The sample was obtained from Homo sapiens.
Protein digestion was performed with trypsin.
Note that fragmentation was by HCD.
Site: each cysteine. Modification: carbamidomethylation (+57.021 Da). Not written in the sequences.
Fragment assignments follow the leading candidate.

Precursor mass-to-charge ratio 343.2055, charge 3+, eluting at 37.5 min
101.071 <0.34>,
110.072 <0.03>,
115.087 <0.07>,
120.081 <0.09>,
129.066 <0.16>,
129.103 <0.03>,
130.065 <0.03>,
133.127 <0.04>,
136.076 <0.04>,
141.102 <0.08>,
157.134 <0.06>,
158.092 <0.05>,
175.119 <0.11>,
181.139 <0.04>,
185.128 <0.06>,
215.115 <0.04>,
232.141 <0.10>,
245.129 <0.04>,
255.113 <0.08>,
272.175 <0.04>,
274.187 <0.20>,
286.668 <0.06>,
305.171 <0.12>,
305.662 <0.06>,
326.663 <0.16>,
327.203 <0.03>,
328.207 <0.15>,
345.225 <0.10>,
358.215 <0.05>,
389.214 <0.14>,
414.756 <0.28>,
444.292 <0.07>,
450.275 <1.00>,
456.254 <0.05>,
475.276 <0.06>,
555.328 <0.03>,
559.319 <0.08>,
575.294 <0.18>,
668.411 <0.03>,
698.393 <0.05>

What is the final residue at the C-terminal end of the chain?
R, that is, arginine.

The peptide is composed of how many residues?
The peptide is 10 residues long.

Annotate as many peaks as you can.
175.12: y1, 232.14: y2, 345.23: y3, 444.29: y4, 559.32: y5, 358.22: y6^2+, 414.76: y7^2+, 450.28: y8^2+, 129.07: b2, 158.09: y1-17, 215.12: y2-17, 698.39: y6-17, 101.07: a2, 157.13: internal AL-28, 185.13: internal AL, 456.25: internal ALRD

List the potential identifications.
GAALRDVLGR, probability 99%